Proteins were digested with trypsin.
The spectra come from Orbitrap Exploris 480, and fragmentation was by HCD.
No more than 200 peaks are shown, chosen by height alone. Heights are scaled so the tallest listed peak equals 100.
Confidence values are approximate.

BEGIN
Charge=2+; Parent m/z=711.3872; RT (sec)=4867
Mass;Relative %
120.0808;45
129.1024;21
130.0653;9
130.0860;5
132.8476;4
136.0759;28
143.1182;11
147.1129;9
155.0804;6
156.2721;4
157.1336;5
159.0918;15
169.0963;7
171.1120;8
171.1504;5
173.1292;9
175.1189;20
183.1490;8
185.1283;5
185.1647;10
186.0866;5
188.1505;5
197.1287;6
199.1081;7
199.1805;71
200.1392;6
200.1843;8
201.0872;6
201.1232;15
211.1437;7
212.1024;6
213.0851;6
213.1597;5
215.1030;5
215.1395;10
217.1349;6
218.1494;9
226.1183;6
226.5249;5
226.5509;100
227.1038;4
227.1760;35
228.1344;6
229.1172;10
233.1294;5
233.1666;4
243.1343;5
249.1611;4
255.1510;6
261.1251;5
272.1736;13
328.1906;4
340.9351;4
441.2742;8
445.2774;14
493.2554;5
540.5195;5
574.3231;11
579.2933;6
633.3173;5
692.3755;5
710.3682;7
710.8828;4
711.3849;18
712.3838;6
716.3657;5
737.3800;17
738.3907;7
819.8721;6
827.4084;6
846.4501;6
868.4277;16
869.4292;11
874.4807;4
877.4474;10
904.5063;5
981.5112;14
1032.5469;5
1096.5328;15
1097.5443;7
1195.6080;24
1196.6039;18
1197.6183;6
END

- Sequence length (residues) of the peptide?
  It contains 13 residues.

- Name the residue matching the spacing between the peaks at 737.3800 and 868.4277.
  Here the gap is 131.0477, a match for methionine (M) with its residue mass of 131.0405.

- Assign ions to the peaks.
  y1-H2O at 129.1024; y1-NH3 at 130.0860; immonium Y at 136.0759; y1 at 147.1129; a2 at 199.1805; y2-H2O at 200.1392; a2 isotope at 200.1843; y2-NH3 at 201.1232; y2 at 218.1494; b2 at 227.1760; internal-GGI at 228.1344; b4 at 441.2742; y5 at 445.2774; y6 at 574.3231; y7 at 737.3800; y8 at 868.4277; y8 isotope at 869.4292; y9 at 981.5112; y10 at 1096.5328; y10 isotope at 1097.5443; y11 at 1195.6080; y11 isotope at 1196.6039

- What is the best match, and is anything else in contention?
  LIVDLMYEGGIAK
Chance of being right: 0.99

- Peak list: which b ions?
  b2 and b4.